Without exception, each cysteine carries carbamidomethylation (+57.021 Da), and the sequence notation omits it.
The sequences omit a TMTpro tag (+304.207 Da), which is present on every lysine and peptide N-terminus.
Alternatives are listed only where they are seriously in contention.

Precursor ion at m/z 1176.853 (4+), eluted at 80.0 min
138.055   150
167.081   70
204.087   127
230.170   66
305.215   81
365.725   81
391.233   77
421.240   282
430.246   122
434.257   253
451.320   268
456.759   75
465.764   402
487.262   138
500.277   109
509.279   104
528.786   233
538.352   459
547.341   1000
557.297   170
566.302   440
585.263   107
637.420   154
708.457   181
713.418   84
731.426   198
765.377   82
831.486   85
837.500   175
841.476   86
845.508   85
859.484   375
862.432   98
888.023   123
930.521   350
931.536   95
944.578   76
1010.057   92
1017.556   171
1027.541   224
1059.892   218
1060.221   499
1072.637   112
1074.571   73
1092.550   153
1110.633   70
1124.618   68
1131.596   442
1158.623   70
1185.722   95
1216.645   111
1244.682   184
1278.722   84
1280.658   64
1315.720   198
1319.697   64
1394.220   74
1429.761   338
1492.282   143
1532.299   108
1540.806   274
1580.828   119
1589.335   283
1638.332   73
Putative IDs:
  ELPSQASGGLANPPPVNLEDS(ph)LDEDLIRNPASSVEAVSK [0.99]
Explained intensity: 59%; Bond coverage: 21 of 38; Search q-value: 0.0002; Order not fixed by the main ion series: P3-S4, P13-D23, E24-D25, I27-N29, P30-A31, S32-V34
Annotation:
451.320	y1
538.352	y2
637.420	y3
708.457	y4
837.500	y5
1110.633	y8
1278.722	y10
831.486	y13^2
888.023	y14^2
1010.057	y16^2
1638.332	y27^2
1092.550	y27^3
434.257	b1
547.341	b2
731.426	b4
859.484	b5
930.521	b6
1017.556	b7
1074.571	b8
1131.596	b9
1244.682	b10
1315.720	b11
1429.761	b12
1158.623	y19-H3PO4^2
1280.658	y21-H3PO4^2
1394.220	y23-H3PO4^2
1492.282	y25-H3PO4^2
1540.806	y26-H3PO4^2
1589.335	y27-H3PO4^2
713.418	b4-H2O
841.476	b5-H2O
391.233	internal-PPPV
305.215	intact tag

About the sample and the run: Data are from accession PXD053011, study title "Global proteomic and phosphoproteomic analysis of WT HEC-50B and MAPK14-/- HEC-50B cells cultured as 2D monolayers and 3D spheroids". Sample species: Homo sapiens. Recorded for this sample: strain: HEC-50B; material: cells; time: 12 days culture; extract: phosphopeptides (Fe-NTA enrichment); mixed conditions: wild type and MAPK14 knockout, 2D monolayer and 3D spheroid; fraction: 1. Proteolysis was carried out with trypsin. The mass spectrometer used was Orbitrap Exploris 480, with HCD as the fragmentation method.